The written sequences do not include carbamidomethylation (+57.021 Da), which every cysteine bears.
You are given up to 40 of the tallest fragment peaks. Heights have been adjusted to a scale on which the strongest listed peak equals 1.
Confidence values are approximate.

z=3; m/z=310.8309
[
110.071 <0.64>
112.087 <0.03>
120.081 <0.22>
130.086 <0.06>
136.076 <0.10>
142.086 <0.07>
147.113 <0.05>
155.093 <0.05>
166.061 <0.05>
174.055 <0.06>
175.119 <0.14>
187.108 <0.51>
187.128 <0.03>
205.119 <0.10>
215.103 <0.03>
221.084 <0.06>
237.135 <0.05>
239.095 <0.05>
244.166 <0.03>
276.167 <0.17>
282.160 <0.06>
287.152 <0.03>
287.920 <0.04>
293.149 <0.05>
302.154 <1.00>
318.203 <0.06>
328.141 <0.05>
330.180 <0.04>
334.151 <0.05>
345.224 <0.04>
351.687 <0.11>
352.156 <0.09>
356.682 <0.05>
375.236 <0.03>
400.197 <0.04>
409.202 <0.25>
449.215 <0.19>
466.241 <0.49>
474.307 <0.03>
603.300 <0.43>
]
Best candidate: IDVHW(kyn)TR - highly likely, 90%
PTMs: oxidation to kynurenine on W5; Monoisotopic mass: 929.4719 Da; Precursor mass error: -1.1 ppm; Matched intensity: 74%; Order not shown by the fragments: none
Ions assigned: 302.154 y4^2, 110.071 imm(H), 187.108 int(DV-CO), 466.241 y3, 603.300 y4, 409.202 y6^2, 449.215 y3-NH3, 276.167 y2, 175.119 y1, 351.687 y5^2, 328.141 int(HW(kyn)), 293.149 y4-H2O^2, 237.135 int(VH), 400.197 y6-H2O^2, 215.103 int(DV), 112.087 imm(R-NH3)

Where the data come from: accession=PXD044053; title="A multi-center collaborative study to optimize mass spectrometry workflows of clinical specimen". The biological material was derived from Homo sapiens. enzyme=trypsin. Note that fragmentation was by HCD.